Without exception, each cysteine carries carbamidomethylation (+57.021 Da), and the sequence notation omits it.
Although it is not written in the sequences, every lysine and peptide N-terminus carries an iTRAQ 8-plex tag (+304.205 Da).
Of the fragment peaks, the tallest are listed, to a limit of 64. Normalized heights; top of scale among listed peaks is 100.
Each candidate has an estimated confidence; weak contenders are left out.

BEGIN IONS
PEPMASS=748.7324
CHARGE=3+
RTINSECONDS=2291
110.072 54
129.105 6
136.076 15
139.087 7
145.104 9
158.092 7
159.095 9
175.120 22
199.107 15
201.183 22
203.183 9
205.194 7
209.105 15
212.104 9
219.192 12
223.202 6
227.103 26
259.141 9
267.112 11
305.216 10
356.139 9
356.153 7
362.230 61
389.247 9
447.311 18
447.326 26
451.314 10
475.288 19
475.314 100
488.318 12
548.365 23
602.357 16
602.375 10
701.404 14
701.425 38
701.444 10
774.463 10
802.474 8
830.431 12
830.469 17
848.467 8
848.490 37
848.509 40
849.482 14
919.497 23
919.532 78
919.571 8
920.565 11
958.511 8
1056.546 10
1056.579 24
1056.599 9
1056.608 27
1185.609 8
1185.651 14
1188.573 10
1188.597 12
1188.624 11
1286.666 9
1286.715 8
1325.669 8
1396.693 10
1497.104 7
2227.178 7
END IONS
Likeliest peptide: GLPEEQTEHAFVNVLTR (prob. 99%)
Modified residues: only the fixed ones
Error: -4.4 ppm
Matched intensity: 55%
Cleavages seen: 14 of 16
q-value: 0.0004
From protein: Fatty acid synthase (FASN, A0ABI7YDG3)
Protein positions: 1677-1693
Taxon: Felis catus
Precursor neutral mass: 2243.175 Da
Residues whose order the peaks leave open: P3-E4, L15-T16
Marked peaks: imm. H (110.072); y1-NH3 (158.092); y1 (175.120); PE-CO internal (199.107); PE internal (227.103); y2-NH3 (259.141); b1 (362.230); y3 (389.247); a2 (447.326); b2 (475.314); y4 (488.318); y5 (602.357); b4 (701.404); y6 (701.425); b5 (830.469); y7 (848.490); y8 (919.532); b6 (958.511); y9 (1056.599); y10 (1185.651); b8 (1188.597); y11 (1286.666); b9 (1325.669); b10 (1396.693)

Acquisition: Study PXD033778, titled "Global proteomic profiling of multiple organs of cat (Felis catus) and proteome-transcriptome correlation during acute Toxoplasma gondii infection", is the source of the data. Taxonomy: Felis catus. Tissue lysed in urea/thiourea, trypsin digestion, 8-plex iTRAQ labelling, SCX into 20 fractions, nanoLC on C18, TripleTOF 5600 data-dependent acquisition. Sample details: time: 7 days post-infection. Cleavage enzyme: trypsin. Which instrument? TripleTOF 5600.